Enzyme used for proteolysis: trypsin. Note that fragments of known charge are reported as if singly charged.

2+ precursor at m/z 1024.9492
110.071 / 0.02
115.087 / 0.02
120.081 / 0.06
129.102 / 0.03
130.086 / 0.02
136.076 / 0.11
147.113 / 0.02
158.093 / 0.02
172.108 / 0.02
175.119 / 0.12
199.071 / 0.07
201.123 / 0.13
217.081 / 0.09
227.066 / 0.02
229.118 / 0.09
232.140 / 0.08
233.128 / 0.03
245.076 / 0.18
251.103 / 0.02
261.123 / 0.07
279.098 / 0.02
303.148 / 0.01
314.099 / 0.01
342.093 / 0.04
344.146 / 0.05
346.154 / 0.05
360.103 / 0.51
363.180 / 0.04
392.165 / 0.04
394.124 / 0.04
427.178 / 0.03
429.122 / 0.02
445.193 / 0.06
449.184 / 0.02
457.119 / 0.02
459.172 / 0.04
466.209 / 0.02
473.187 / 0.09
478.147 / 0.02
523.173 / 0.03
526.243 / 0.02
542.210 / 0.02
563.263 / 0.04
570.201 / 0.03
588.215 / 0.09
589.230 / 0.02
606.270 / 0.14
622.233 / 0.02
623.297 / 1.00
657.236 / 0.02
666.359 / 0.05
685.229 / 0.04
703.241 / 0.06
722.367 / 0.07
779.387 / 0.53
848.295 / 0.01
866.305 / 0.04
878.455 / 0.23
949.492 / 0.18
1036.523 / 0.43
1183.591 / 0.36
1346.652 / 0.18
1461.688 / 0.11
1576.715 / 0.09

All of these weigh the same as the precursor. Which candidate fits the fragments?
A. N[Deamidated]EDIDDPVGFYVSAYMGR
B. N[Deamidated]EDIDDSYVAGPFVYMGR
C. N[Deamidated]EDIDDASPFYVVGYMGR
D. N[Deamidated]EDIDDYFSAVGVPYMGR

Result: D, N[Deamidated]EDIDDYFSAVGVPYMGR. Matching the b and y ions to the spectrum gives 12 for A, 12 for B, 12 for C and 20 for D.

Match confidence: 0.99
Peaks accounted for: {"immonium F": 120.081, "immonium Y": 136.076, "y1-NH3": 158.093, "y1": 175.119, "int DI-CO": 201.123, "a2": 217.081, "b2-H2O": 227.066, "int DI": 229.118, "y2": 232.140, "int PY-CO": 233.128, "b2": 245.076, "int DY-CO": 251.103, "int PY": 261.123, "int DY": 279.098, "b3-H2O": 342.093, "int DID": 344.146, "y3-NH3": 346.154, "b3": 360.103, "y3": 363.180, "int PYM": 392.165, "int DDY": 394.124, "a4": 445.193, "int PYMG": 449.184, "int DIDD": 459.172, "b4": 473.187, "y4": 526.243, "b5-H2O": 570.201, "b5": 588.215, "y5-NH3": 606.270, "y5": 623.297, "b6-H2O": 685.229, "b6": 703.241, "y6": 722.367, "y7": 779.387, "b7-H2O": 848.295, "b7": 866.305, "y8": 878.455, "y9": 949.492, "y10": 1036.523, "y11": 1183.591, "y12": 1346.652, "y13": 1461.688, "y14": 1576.715}